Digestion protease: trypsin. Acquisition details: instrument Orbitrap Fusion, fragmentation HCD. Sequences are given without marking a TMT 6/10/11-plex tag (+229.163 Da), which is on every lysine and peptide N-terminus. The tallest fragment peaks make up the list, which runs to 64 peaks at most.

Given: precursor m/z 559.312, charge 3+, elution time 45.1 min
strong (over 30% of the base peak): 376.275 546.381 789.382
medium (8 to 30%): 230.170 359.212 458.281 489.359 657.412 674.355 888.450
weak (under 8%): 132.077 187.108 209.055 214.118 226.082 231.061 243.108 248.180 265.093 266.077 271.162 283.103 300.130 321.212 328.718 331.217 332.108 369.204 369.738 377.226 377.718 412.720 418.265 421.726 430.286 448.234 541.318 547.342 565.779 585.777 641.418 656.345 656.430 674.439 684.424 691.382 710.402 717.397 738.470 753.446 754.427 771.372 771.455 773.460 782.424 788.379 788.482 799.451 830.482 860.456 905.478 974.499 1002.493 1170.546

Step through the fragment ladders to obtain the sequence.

The 3+ precursor ion, m/z 559.312, has neutral mass 1674.914 Da.

From a start of water plus a proton (19.018), the y ions read from the C-terminal end:
y1 376.275: +357.257 = K(+229.16)
y2 489.359: +113.084 = L/I
y3 546.381: +57.022 = G
y4 674.439: +128.058 = Q
y5 788.482: +114.043 = N
Between the last y ion and the whole peptide (MH+): 887.44 = a stretch that the mass alone does not identify

Start at 1.007 (a proton) and follow the b series from the N-terminus:
b1 359.212: +358.205 = E with the terminal +229.16
b2 458.281: +99.069 = V
b4 674.355: +216.074 = perhaps C + L/I, or D + T, or E + S (order unknown)
b5 789.382: +115.027 = D
b6 888.450: +99.068 = V
b7 1002.493: +114.043 = N

Sequence with mass gaps: EV{216.074}DVNQGLK. L stands for leucine or isoleucine, which have the same mass.

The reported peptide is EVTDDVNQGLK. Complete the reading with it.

TD accounts for the 216.074 gap (calc. 216.075).
The peptide's calculated mass is 1674.919 Da.

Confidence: very strong
Matched peaks: 376.275 (y1+), 489.359 (y2+), 546.381 (y3+), 674.439 (y4+), 788.482 (y5+), 359.212 (b1+), 458.281 (b2+), 674.355 (b4+), 789.382 (b5+), 888.450 (b6+), 1002.493 (b7+), 656.430 (y4-H2O+), 657.412 (y4-NH3+), 771.455 (y5-NH3+), 541.318 (b3-H2O+), 656.345 (b4-H2O+), 771.372 (b5-H2O+), 1170.546 (b9-NH3+), 331.217 (a1+), 430.286 (a2+), 860.456 (a6+), 974.499 (a7+), 214.118 (int(VN)), 231.061 (int(DD)), 243.108 (int(NQ)), 300.130 (int(NQG)), 332.108 (int(TDD)), 230.170 (whole tag)